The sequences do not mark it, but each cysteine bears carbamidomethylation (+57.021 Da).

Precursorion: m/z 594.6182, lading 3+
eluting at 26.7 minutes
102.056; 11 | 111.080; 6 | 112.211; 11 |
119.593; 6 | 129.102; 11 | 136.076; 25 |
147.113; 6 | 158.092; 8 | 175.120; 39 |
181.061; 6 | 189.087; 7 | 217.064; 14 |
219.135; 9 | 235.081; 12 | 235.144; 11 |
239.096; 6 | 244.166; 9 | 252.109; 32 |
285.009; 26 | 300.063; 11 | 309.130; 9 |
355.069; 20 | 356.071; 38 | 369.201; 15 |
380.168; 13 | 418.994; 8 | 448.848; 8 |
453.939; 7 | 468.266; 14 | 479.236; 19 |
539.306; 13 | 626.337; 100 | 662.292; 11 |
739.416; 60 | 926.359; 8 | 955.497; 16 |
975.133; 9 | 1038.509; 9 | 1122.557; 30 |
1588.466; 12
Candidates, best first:
1. NHGAVNSM[+15.9949]SEISAVGHR [0.99]
Modifications: oxidation on M8
Molecular formula: C71H116N26O26S
Precursor mass error: +3.0 ppm
Intensity explained: 54%
Cleavages seen: 11 of 16
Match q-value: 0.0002
Order not fixed by the main ion series: N1-H2, N6-M8, S9-E10, G15-H16
Peak assignments: 102.056 is imm E | 158.092 is y1-NH3 | 175.120 is y1 | 235.081 is b2-NH3 | 252.109 is b2 | 309.130 is b3 | 369.201 is y3 | 380.168 is b4 | 468.266 is y4 | 479.236 is b5 | 539.306 is y5 | 626.337 is y6 | 662.292 is b7-H2O | 739.416 is y7 | 955.497 is y9

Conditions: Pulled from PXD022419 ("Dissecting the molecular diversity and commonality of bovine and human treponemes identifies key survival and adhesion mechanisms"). Proteolysis: trypsin. For these measurements the instrument was Q Exactive.